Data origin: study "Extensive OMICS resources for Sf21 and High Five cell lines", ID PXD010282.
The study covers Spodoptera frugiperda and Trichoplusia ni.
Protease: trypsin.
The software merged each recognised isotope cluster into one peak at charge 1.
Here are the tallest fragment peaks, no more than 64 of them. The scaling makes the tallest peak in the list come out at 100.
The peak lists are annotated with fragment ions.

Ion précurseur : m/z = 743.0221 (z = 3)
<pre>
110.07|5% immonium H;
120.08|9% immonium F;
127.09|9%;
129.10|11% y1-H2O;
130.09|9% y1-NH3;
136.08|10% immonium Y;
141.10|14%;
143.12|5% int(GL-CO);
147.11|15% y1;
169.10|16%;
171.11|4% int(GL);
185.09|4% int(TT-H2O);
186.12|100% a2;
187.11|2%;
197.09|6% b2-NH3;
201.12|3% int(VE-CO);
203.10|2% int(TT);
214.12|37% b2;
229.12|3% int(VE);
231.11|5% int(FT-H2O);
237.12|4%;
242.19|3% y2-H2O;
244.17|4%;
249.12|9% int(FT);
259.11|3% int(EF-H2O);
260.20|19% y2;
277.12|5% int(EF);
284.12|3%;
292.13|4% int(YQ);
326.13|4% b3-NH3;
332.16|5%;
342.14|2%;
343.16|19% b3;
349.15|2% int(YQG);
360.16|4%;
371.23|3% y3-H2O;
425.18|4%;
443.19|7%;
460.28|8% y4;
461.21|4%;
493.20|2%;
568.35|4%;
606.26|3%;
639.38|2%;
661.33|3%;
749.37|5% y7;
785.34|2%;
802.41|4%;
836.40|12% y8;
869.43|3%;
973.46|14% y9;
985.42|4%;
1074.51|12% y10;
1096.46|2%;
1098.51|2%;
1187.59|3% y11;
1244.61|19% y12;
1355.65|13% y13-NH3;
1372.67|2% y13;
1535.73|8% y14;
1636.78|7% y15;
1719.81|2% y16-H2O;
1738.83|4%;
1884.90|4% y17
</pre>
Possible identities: {"NVEFTTYQGLTHSSSDAELK": "near certain"}
Chemical formula: C96H147N25O36
Explained intensity: 78%
Cleavages seen: 14 of 19
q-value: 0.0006
Protein match: palmitoyl-protein hydrolase (LOC118272632, A0A2H1X153)
Protein's organism: Spodoptera frugiperda
Precursor neutral mass: 2226.044 Da